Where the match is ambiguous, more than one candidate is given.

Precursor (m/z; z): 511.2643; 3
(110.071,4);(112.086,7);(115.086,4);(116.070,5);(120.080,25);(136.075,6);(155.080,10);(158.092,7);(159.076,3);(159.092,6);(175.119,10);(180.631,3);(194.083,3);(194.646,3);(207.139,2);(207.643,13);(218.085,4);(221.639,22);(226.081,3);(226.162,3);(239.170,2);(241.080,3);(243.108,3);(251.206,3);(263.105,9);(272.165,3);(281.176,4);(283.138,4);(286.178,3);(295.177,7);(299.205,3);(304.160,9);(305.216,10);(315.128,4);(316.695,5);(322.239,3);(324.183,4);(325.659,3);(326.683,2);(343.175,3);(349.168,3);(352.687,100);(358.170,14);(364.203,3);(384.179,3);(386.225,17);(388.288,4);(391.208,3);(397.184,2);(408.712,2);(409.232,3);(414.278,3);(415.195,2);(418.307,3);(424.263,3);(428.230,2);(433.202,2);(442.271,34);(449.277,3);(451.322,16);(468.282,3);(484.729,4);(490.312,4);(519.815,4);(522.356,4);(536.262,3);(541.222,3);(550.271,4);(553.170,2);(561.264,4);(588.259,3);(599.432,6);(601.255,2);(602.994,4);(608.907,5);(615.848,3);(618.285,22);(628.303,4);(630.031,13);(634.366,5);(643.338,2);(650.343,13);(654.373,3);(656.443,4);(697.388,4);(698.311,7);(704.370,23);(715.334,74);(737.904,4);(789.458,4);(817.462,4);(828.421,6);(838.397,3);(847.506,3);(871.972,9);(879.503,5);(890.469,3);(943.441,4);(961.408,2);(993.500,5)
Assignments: 175.119: y1; 304.160: y2; 433.202: y3; 561.264: y4; 618.285: y5; 715.334: y6; 358.170: y6++; 828.421: y7; 943.441: y8; 442.271: b1; 221.639: b1++; 295.177: b2++; 704.370: b3; 352.687: b3++; 817.462: b4; 409.232: b4++; 158.092: y1-NH3; 415.195: y3-H2O; 601.255: y5-NH3; 698.311: y6-NH3; 349.168: y6-H2O++; 414.278: a1; 789.458: a4; 155.080: internal-PG; 283.138: internal-PGQ; 315.128: internal-GQE; 541.222: internal-PGQEE; 110.071: H immonium; 112.086: R-NH3 immonium; 120.080: F immonium; 305.216: intact tag
Call: (tmtpro)-HFDLPGQEER
Chance of being right: 99%
PTMs: a TMTpro tag on the N-terminus
Mass error: -2.7 ppm
Cleavages seen: 9 of 9
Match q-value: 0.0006
Precursor neutral mass: 1530.771 Da
Cleavage: one end was not made by the enzyme
Residues whose order the peaks leave open: none

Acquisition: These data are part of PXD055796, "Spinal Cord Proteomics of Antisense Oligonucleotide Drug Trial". The material is from Homo sapiens. Post-mortem spinal cord tissue from C9orf72 ALS patients treated with the antisense oligonucleotide BIIB078, untreated C9orf72 ALS cases and controls was profiled by global proteomics to assess target engagement and proteome changes. Samples were TMT-multiplexed in two batches, each fractionated offline by high-pH reversed-phase chromatography. Conditions of this sample: run type: fraction series; material: spinal cord tissue; extract: high-pH reversed-phase peptide fraction; fraction: 56. The peptides come from proteins digested with trypsin. Fragmentation was carried out by HCD, with Orbitrap Astral as the instrument.